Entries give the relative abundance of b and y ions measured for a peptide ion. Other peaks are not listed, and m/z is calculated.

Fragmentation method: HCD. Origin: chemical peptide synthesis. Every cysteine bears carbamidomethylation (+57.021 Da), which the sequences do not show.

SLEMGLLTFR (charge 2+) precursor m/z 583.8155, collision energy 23
	pico m/z 175.119, int. 500 = y1
	pico m/z 201.123, int. 7997 = b2
	pico m/z 322.187, int. 1300 = y2
	pico m/z 330.166, int. 7201 = b3
	pico m/z 353.716, int. 100 = y6^2
	pico m/z 419.236, int. 200 = y7^2
	pico m/z 423.235, int. 4099 = y3
	pico m/z 461.206, int. 1500 = b4
	pico m/z 483.758, int. 2300 = y8^2
	pico m/z 518.228, int. 900 = b5
	pico m/z 536.319, int. 5097 = y4
	pico m/z 540.299, int. 500 = y9^2
	pico m/z 631.312, int. 1300 = b6
	pico m/z 649.403, int. 1700 = y5
	pico m/z 706.425, int. 8900 = y6
	pico m/z 744.396, int. 800 = b7
	pico m/z 837.465, int. 8197 = y7
	pico m/z 845.444, int. 300 = b8
	pico m/z 966.508, int. 9999 = y8

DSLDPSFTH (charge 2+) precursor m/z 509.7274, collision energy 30
	pico m/z 156.077, int. 1999 = y1
	pico m/z 203.066, int. 3000 = b2
	pico m/z 257.124, int. 2099 = y2
	pico m/z 294.642, int. 2199 = y5^2
	pico m/z 316.150, int. 1000 = b3
	pico m/z 352.156, int. 400 = y6^2
	pico m/z 404.193, int. 900 = y3
	pico m/z 431.177, int. 900 = b4
	pico m/z 491.225, int. 700 = y4
	pico m/z 588.278, int. 9999 = y5
	pico m/z 703.305, int. 3200 = y6
	pico m/z 816.389, int. 900 = y7

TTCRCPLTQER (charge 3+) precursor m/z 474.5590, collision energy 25
	pico m/z 175.119, int. 200 = y1
	pico m/z 203.103, int. 1300 = b2
	pico m/z 267.138, int. 300 = y4^2
	pico m/z 304.162, int. 200 = y2
	pico m/z 340.136, int. 900 = b5^2
	pico m/z 372.206, int. 500 = y6^2
	pico m/z 388.663, int. 1000 = b6^2
	pico m/z 432.220, int. 1100 = y3
	pico m/z 445.205, int. 800 = b7^2
	pico m/z 495.728, int. 300 = b8^2
	pico m/z 530.272, int. 700 = y8^2
	pico m/z 533.268, int. 5698 = y4
	pico m/z 610.287, int. 9999 = y9^2
	pico m/z 646.352, int. 600 = y5
	pico m/z 660.811, int. 3000 = y10^2
	pico m/z 679.265, int. 1000 = b5
	pico m/z 743.405, int. 700 = y6
	pico m/z 889.402, int. 200 = b7

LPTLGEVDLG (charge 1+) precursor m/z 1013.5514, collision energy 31
	pico m/z 189.123, int. 600 = y2
	pico m/z 211.144, int. 2400 = b2
	pico m/z 312.192, int. 6601 = b3
	pico m/z 425.276, int. 2500 = b4
	pico m/z 482.297, int. 1600 = b5
	pico m/z 611.340, int. 7299 = b6
	pico m/z 702.367, int. 700 = y7
	pico m/z 710.408, int. 3601 = b7
	pico m/z 825.435, int. 9999 = b8
	pico m/z 900.467, int. 2300 = y9
	pico m/z 938.519, int. 1800 = b9

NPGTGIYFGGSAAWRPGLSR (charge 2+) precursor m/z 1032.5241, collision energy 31
	pico m/z 175.119, int. 4167 = y1
	pico m/z 212.103, int. 1111 = b2
	pico m/z 427.194, int. 833 = b5
	pico m/z 529.309, int. 6386 = y5
	pico m/z 540.278, int. 1944 = b6
	pico m/z 703.341, int. 1111 = b7
	pico m/z 762.889, int. 1666 = y14^2
	pico m/z 847.942, int. 1944 = y16^2
	pico m/z 850.409, int. 833 = b8
	pico m/z 898.466, int. 1389 = y17^2
	pico m/z 926.976, int. 9999 = y18^2
	pico m/z 964.452, int. 833 = b10
	pico m/z 975.503, int. 7778 = y19^2
	pico m/z 1214.639, int. 1111 = y12
	pico m/z 1361.707, int. 833 = y13
	pico m/z 1524.771, int. 1666 = y14
	pico m/z 1535.739, int. 2221 = b15
	pico m/z 1889.929, int. 1389 = b19

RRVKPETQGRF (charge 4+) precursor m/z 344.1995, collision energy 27
	pico m/z 157.108, int. 300 = b2^2
	pico m/z 166.086, int. 300 = y1
	pico m/z 180.796, int. 100 = b4^3
	pico m/z 206.643, int. 300 = b3^2
	pico m/z 256.161, int. 400 = b6^3
	pico m/z 270.690, int. 2099 = b4^2
	pico m/z 289.843, int. 800 = b7^3
	pico m/z 304.661, int. 200 = y5^2
	pico m/z 313.210, int. 200 = b2
	pico m/z 319.216, int. 500 = b5^2
	pico m/z 322.187, int. 300 = y2
	pico m/z 332.530, int. 200 = b8^3
	pico m/z 379.209, int. 9999 = y3
	pico m/z 383.738, int. 4799 = b6^2
	pico m/z 403.571, int. 100 = b10^3
	pico m/z 434.262, int. 1899 = b7^2
	pico m/z 507.267, int. 5297 = y4
	pico m/z 540.373, int. 100 = b4
	pico m/z 608.315, int. 1700 = y5
	pico m/z 737.358, int. 200 = y6

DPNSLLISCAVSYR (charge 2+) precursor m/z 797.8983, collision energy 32
	pico m/z 175.119, int. 1500 = y1
	pico m/z 213.087, int. 1300 = b2
	pico m/z 327.130, int. 1200 = b3
	pico m/z 338.182, int. 600 = y2
	pico m/z 414.162, int. 2900 = b4
	pico m/z 425.214, int. 1800 = y3
	pico m/z 524.283, int. 500 = y4
	pico m/z 527.246, int. 2300 = b5
	pico m/z 595.320, int. 1200 = y5
	pico m/z 640.330, int. 2600 = b6
	pico m/z 753.414, int. 500 = b7
	pico m/z 755.350, int. 1800 = y6
	pico m/z 842.383, int. 9599 = y7
	pico m/z 955.467, int. 9198 = y8
	pico m/z 1068.551, int. 9999 = y9
	pico m/z 1181.635, int. 3000 = y10
	pico m/z 1268.667, int. 2300 = y11
	pico m/z 1382.710, int. 900 = y12

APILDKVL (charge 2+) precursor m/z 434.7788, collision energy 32
	pico m/z 132.102, int. 4357 = y1
	pico m/z 169.097, int. 9613 = b2
	pico m/z 231.170, int. 1538 = y2
	pico m/z 282.181, int. 2435 = b3
	pico m/z 359.265, int. 2435 = y3
	pico m/z 395.265, int. 1282 = b4
	pico m/z 399.260, int. 9999 = y7^2
	pico m/z 474.292, int. 4101 = y4
	pico m/z 510.292, int. 1282 = b5
	pico m/z 587.376, int. 9228 = y5
	pico m/z 638.387, int. 641 = b6
	pico m/z 700.460, int. 4743 = y6
	pico m/z 737.456, int. 897 = b7
	pico m/z 797.513, int. 769 = y7

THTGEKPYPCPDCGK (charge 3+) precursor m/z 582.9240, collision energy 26
	pico m/z 239.114, int. 5405 = b2
	pico m/z 340.162, int. 810 = b3
	pico m/z 364.165, int. 1081 = y3
	pico m/z 417.168, int. 2702 = y7^2
	pico m/z 457.722, int. 1351 = b8^2
	pico m/z 547.226, int. 270 = y9^2
	pico m/z 576.245, int. 1621 = y5
	pico m/z 586.264, int. 540 = b10^2
	pico m/z 611.273, int. 270 = y10^2
	pico m/z 654.321, int. 270 = b6
	pico m/z 692.304, int. 540 = b12^2
	pico m/z 704.305, int. 2162 = y12^2
	pico m/z 736.275, int. 270 = y6
	pico m/z 754.829, int. 9999 = y13^2
	pico m/z 833.328, int. 2702 = y7
	pico m/z 914.437, int. 810 = b8
	pico m/z 1093.444, int. 810 = y9

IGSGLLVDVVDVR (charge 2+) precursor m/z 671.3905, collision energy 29
	pico m/z 171.113, int. 2099 = b2
	pico m/z 175.119, int. 1000 = y1
	pico m/z 258.145, int. 2600 = b3
	pico m/z 274.187, int. 9701 = y2
	pico m/z 315.166, int. 5698 = b4
	pico m/z 389.214, int. 1600 = y3
	pico m/z 428.250, int. 6201 = b5
	pico m/z 457.769, int. 200 = y8^2
	pico m/z 488.283, int. 1700 = y4
	pico m/z 541.334, int. 1899 = b6
	pico m/z 586.338, int. 200 = y11^2
	pico m/z 587.351, int. 2400 = y5
	pico m/z 614.848, int. 300 = y12^2
	pico m/z 640.403, int. 900 = b7
	pico m/z 702.378, int. 8100 = y6
	pico m/z 755.430, int. 500 = b8
	pico m/z 801.446, int. 9999 = y7
	pico m/z 854.498, int. 300 = b9
	pico m/z 914.531, int. 8197 = y8
	pico m/z 953.567, int. 100 = b10
	pico m/z 1027.615, int. 1000 = y9
	pico m/z 1068.594, int. 400 = b11
	pico m/z 1084.636, int. 1100 = y10
	pico m/z 1171.668, int. 700 = y11
	pico m/z 1228.690, int. 1300 = y12

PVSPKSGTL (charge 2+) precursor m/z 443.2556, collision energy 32
	pico m/z 132.102, int. 1000 = y1
	pico m/z 197.128, int. 5097 = b2
	pico m/z 233.150, int. 400 = y2
	pico m/z 284.160, int. 1800 = b3
	pico m/z 301.679, int. 200 = y6^2
	pico m/z 377.708, int. 100 = b8^2
	pico m/z 505.298, int. 3000 = y5
	pico m/z 602.351, int. 7201 = y6
	pico m/z 653.362, int. 600 = b7
	pico m/z 689.383, int. 9999 = y7
	pico m/z 754.409, int. 300 = b8
	pico m/z 788.451, int. 2099 = y8

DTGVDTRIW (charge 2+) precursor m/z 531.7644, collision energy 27
	pico m/z 205.097, int. 1200 = y1
	pico m/z 217.082, int. 3300 = b2
	pico m/z 274.103, int. 1899 = b3
	pico m/z 318.181, int. 300 = y2
	pico m/z 373.172, int. 1200 = b4
	pico m/z 395.216, int. 200 = y6^2
	pico m/z 423.727, int. 100 = y7^2
	pico m/z 474.282, int. 500 = y3
	pico m/z 488.199, int. 200 = b5
	pico m/z 575.330, int. 3601 = y4
	pico m/z 690.357, int. 9999 = y5
	pico m/z 745.348, int. 600 = b7
	pico m/z 789.425, int. 1500 = y6
	pico m/z 846.447, int. 7299 = y7
	pico m/z 858.432, int. 900 = b8